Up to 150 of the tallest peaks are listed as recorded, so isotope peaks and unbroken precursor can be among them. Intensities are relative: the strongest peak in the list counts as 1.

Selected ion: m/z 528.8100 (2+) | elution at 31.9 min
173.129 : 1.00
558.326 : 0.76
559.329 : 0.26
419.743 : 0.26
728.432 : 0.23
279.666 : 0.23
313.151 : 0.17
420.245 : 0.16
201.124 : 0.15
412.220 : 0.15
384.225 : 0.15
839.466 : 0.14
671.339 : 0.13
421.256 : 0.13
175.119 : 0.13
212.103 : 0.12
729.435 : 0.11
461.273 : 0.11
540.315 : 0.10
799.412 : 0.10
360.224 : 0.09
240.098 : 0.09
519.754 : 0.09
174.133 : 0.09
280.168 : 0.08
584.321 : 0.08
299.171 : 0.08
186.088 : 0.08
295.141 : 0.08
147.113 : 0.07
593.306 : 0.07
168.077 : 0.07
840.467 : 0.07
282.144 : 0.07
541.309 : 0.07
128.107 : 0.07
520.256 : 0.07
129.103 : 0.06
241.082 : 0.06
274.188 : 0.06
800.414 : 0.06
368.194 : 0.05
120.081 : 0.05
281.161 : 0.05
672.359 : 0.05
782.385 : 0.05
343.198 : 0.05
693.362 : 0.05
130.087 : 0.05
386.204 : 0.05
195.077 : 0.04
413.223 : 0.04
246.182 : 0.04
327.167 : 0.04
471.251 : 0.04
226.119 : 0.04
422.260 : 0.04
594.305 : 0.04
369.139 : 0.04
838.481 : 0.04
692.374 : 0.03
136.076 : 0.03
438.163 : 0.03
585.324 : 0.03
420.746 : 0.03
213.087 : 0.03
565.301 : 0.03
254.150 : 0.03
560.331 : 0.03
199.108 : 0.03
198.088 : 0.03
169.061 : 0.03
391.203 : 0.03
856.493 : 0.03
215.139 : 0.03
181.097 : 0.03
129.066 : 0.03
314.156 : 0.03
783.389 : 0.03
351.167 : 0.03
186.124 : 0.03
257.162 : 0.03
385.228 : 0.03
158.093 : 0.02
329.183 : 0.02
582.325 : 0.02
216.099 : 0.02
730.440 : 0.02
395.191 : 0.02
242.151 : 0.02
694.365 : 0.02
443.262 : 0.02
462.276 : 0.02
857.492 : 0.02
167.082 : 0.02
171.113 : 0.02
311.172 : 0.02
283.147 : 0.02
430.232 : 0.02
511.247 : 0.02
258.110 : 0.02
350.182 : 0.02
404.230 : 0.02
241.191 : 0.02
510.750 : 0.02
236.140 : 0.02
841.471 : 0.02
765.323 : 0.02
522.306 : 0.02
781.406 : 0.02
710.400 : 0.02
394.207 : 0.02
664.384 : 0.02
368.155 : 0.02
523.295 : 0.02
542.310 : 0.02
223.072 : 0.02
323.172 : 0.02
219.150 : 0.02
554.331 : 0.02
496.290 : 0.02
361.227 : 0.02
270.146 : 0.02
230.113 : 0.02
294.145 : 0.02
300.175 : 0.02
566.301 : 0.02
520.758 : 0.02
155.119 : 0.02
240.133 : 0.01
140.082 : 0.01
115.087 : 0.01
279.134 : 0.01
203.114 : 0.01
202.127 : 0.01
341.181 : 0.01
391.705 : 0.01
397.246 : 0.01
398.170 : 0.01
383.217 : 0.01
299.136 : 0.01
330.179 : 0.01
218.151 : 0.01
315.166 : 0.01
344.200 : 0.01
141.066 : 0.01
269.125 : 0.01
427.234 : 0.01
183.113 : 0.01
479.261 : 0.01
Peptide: SIQGLPTNVK
Probability correct: 0.90
PTMs: none
Chemical formula: C46H81N13O15
Monoisotopic mass: 1055.5975 Da
Precursor error: +7.5 ppm
Explained intensity: 61%
Bonds covered: 8 of 9
Species: Homo sapiens
Order not shown by the fragments: S1-I2
What each peak is: 129.10: y1-H2O | 130.09: y1-NH3 | 147.11: y1 | 158.09: internal QG-CO | 171.11: internal GL | 173.13: a2 | 174.13: a2 13C | 181.10: internal PT-H2O | 183.11: b2-H2O | 186.09: internal QG | 198.09: internal TN-H2O | 199.11: internal PT | 201.12: b2 | 202.13: b2 13C | 216.10: internal TN | 242.15: internal IQ | 246.18: y2 | 279.67: y5²⁺ | 280.17: y5²⁺ 13C | 295.14: internal PTN-H2O | 299.17: internal IQG | 300.18: internal IQG 13C | 311.17: b3-H2O | 313.15: internal PTN | 314.16: internal PTN 13C | 315.17: internal TNV | 329.18: b3 | 343.20: y3-NH3 | 344.20: y3-NH3 13C | 360.22: y3 | 361.23: y3 13C | 368.19: b4-H2O | 386.20: b4 | 412.22: internal PTNV | 413.22: internal PTNV 13C | 419.74: y8-H2O²⁺ | 420.25: y8-H2O²⁺ 13C | 420.75: y8-H2O²⁺ 13C2 | 443.26: y4-H2O | 461.27: y4 | 462.28: y4 13C | 540.32: y5-H2O | 558.33: y5 | 559.33: y5 13C | 560.33: y5 13C2 | 728.43: y7 | 729.44: y7 13C | 730.44: y7 13C2 | 838.48: y8-H2O | 839.47: y8-NH3 | 840.47: y8-NH3 13C | 841.47: y8-NH3 13C2 | 856.49: y8 | 857.49: y8 13C

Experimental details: Organism of origin: Homo sapiens. Fragmentation = HCD.